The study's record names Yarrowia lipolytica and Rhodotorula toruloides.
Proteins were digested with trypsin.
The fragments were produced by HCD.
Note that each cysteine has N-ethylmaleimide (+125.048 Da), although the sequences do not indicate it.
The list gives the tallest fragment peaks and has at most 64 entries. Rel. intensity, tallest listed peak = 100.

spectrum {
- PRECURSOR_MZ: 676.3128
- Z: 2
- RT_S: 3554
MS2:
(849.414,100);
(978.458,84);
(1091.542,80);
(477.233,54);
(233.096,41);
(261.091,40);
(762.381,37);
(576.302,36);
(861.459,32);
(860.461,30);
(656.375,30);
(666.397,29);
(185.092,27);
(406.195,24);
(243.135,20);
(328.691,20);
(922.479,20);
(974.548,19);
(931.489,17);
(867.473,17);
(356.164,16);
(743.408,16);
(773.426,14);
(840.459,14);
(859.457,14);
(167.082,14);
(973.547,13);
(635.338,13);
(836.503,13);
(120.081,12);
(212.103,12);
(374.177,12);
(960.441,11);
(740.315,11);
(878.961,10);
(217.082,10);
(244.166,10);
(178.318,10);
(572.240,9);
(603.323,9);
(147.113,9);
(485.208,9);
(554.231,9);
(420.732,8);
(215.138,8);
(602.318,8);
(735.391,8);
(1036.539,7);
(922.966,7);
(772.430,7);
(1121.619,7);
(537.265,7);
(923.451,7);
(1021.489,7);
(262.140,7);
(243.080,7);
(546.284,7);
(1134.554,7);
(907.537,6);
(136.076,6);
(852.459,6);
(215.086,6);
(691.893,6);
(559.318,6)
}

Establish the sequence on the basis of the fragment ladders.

The precursor ion (m/z 676.3128, charge 2+) has a neutral mass of 1350.611 Da.

Start at 19.018 (water plus a proton) and follow the y series from the C-terminus:
y1 147.113: +128.095 = K
y2 262.140: +115.027 = D
y4 406.195: +144.055 = tentatively G + S, order unknown
y5 477.233: +71.038 = A
y6 576.302: +99.069 = V
y7 762.381: +186.079 = W
y8 849.414: +87.033 = S
y9 978.458: +129.044 = E
y10 1091.542: +113.084 = L/I
Gap between the last y ion and the whole peptide (MH+): 260.08 = tentatively E + M, order unknown

Reading from the N-terminal end, the b series starts at a proton (1.007):
b2 261.091: +260.084 = tentatively E + M, order unknown
b3 374.177: +113.086 = L/I

These steps get as far as (260.084 Da)LESWVA(144.055 Da)DK, leaving the gaps open. Any L could be I.

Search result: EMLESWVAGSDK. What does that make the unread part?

260.084 = EM (calculated 260.083)
144.055 = GS (calculated 144.053)
Whole peptide: calculated 1350.613 Da, measured 1350.611.

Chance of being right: 99%
Assignments: 147.11 y1, 215.14 int. LE-CO, 217.08 int. ES, 233.10 a2, 243.08 b2-H2O, 243.14 int. LE, 261.09 b2, 262.14 y2, 356.16 b3-H2O, 374.18 b3, 406.20 y4, 477.23 y5, 485.21 b4-H2O, 537.27 y10-H2O^2+, 572.24 b5-H2O, 576.30 y6, 762.38 y7, 849.41 y8, 960.44 y9-H2O, 978.46 y9, 1091.54 y10